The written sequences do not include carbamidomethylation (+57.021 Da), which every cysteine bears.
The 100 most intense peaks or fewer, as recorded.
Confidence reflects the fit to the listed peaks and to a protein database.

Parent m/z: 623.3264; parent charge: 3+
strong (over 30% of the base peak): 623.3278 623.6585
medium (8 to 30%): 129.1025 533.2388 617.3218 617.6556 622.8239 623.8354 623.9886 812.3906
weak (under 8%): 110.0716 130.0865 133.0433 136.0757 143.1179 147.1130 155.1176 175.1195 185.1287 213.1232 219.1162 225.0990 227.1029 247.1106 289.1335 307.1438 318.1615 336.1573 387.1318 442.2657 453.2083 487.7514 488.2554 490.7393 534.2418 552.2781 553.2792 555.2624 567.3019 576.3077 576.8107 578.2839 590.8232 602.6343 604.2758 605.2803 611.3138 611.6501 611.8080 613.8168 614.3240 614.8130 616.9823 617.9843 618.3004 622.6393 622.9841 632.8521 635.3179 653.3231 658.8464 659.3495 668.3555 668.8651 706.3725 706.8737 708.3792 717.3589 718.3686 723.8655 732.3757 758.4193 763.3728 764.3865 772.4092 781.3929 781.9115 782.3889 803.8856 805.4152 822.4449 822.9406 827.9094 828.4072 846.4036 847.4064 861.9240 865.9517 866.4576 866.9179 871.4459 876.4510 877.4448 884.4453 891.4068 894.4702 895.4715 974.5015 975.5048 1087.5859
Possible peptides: {"HSEVVTQIKELAPECK": "firm"}
Modifications: only the fixed ones; Calculated mass: 1866.9509 Da; Error: +3.4 ppm
Annotated peaks:
110.0716 H immonium
129.1025 y1-H2O
130.0865 y1-NH3
133.0433 C(cam) immonium
147.1130 y1
185.1287 int. LA
225.0990 b2
227.1029 int. PE
289.1335 y2-H2O
307.1438 y2
318.1615 b6-H2O++
387.1318 int. PEC
442.2657 int. VTQI
453.2083 b4
487.7514 y8++
488.2554 y8++ M+1
533.2388 y4
534.2418 y4 M+1
552.2781 b5
553.2792 b5 M+1
567.3019 b10-H2O++
576.3077 b10++
576.8107 b10++ M+1
604.2758 y5
605.2803 y5 M+1
617.3218 precursor-H2O+++
617.6556 precursor-H2O+++ M+1
617.9843 precursor-H2O+++ M+2
623.3278 precursor+++
623.6585 precursor+++ M+1
623.9886 precursor+++ M+2
632.8521 b11++
635.3179 b6-H2O
653.3231 b6
658.8464 y11++
659.3495 y11++ M+1
708.3792 y12++
717.3589 y6
718.3686 y6 M+1
763.3728 b7-H2O
772.4092 b14-H2O++
781.3929 b7
822.4449 y14++
822.9406 y14++ M+1
846.4036 y7
847.4064 y7 M+1
865.9517 y15++
866.4576 y15++ M+1
876.4510 b8-H2O
894.4702 b8
895.4715 b8 M+1
974.5015 y8
975.5048 y8 M+1
1087.5859 y9

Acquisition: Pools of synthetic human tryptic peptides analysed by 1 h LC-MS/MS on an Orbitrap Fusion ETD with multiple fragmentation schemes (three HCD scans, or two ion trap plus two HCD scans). Sample conditions: run type: standard. Ion dissociation was performed by HCD. No biological sample was used; the peptides were synthesised.